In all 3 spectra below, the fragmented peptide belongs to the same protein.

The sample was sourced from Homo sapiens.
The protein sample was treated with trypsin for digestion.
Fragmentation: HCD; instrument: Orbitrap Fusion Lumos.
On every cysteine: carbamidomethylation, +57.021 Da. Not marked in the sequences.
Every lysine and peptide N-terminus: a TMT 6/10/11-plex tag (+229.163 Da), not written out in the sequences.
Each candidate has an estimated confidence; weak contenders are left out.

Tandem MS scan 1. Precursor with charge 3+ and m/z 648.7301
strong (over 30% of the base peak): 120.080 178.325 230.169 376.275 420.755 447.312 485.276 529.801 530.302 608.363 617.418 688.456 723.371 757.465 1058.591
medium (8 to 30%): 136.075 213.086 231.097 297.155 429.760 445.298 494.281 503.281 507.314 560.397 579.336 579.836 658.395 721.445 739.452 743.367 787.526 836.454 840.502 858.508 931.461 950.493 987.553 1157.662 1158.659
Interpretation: LDLSVTEAVVAGIAK (prob. 99%)
Peaks accounted for: 213.086 internal-TE-H2O, 230.169 whole tag, 231.097 internal-TE, 376.275 y1+, 447.312 y2+, 560.397 y3+, 617.418 y4+, 658.395 b4+, 688.456 y5+, 739.452 b5-H2O+, 757.465 b5+, 787.526 y6+, 840.502 b6-H2O+, 858.508 b6+, 987.553 b7+, 1058.591 b8+, 1157.662 b9+, 1158.659 b9+ 13C

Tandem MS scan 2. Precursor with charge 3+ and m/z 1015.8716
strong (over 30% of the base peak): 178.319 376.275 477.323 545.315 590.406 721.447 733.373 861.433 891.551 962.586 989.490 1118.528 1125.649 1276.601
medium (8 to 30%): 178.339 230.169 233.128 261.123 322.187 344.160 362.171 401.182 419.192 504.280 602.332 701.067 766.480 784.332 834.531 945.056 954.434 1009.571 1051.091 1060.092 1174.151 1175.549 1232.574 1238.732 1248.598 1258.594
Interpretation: TVDGMQQEGTPYTGILYAGIMLTK (prob. 99%)
Peaks accounted for: 230.169 whole tag, 233.128 internal-PY-CO, 261.123 internal-PY, 344.160 internal-TPY-H2O, 362.171 internal-TPY, 376.275 y1+, 419.192 internal-GTPY, 477.323 y2+, 545.315 b3+, 590.406 y3+, 602.332 b4+, 721.447 y4+, 733.373 b5+, 834.531 y5+, 861.433 b6+, 891.551 y6+, 962.586 y7+, 989.490 b7+, 1118.528 b8+, 1125.649 y8+, 1175.549 b9+, 1238.732 y9+, 1248.598 a10+, 1258.594 b10-H2O+, 1276.601 b10+

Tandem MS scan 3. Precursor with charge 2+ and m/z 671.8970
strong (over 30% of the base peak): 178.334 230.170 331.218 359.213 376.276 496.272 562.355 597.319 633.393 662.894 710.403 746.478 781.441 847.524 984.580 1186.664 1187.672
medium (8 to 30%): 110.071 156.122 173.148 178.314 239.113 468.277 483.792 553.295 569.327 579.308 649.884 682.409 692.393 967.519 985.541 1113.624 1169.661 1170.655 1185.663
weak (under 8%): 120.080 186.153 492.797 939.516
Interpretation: EHTLAWK (prob. 99%)
Peaks accounted for: 110.071 immonium H, 230.170 whole tag, 239.113 internal-HT, 331.218 a1+, 359.213 b1+, 376.276 y1+, 468.277 a2+, 483.792 y6-H2O++, 492.797 y6++, 496.272 b2+, 562.355 y2+, 569.327 a3+, 579.308 b3-H2O+, 597.319 b3+, 633.393 y3+, 662.894 precursor-H2O++, 682.409 a4+, 692.393 b4-H2O+, 710.403 b4+, 746.478 y4+, 781.441 b5+, 847.524 y5+, 967.519 b6+, 984.580 y6+

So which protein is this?
Trifunctional purine biosynthetic protein adenosine-3 (GART, P22102).

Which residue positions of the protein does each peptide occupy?
EHTLAWK (14-20), TVDGMQQEGTPYTGILYAGIMLTK (258-281), LDLSVTEAVVAGIAK (543-557).

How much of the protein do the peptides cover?
The protein has 1010 residues and they cover 46 of them (5%).